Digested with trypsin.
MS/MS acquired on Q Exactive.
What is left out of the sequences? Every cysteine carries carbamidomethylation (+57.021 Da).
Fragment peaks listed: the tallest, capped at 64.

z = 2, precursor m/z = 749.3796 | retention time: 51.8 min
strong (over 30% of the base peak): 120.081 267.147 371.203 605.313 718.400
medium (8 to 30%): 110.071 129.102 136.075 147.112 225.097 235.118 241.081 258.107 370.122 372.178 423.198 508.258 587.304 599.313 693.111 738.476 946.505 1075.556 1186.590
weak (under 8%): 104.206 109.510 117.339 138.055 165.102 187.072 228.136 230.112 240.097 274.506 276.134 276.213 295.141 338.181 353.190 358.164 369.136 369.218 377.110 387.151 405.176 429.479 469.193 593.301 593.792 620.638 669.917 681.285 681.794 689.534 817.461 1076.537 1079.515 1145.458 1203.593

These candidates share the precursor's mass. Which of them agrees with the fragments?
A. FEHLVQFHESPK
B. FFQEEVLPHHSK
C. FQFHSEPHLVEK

Candidate B.

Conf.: very high, 99%
Fragment annotation: immonium H 110.071; immonium F 120.081; y1-18 129.102; y1 147.112; HS internal 225.097; QE-28 internal 230.112; PH internal 235.118; QE-18 internal 240.097; QE internal 258.107; a2 267.147; FQ internal 276.134; b2 295.141; y3-18 353.190; QEE-18 internal 369.136; y3 371.203; PHH internal 372.178; QEE internal 387.151; FQE internal 405.176; b3 423.198; y4 508.258; y5-18 587.304; y10-18^2 593.301; y10-17^2 593.792; y5 605.313; b5 681.285; y6 718.400; y7 817.461; y8 946.505; y9 1075.556; y10-17 1186.590; y10 1203.593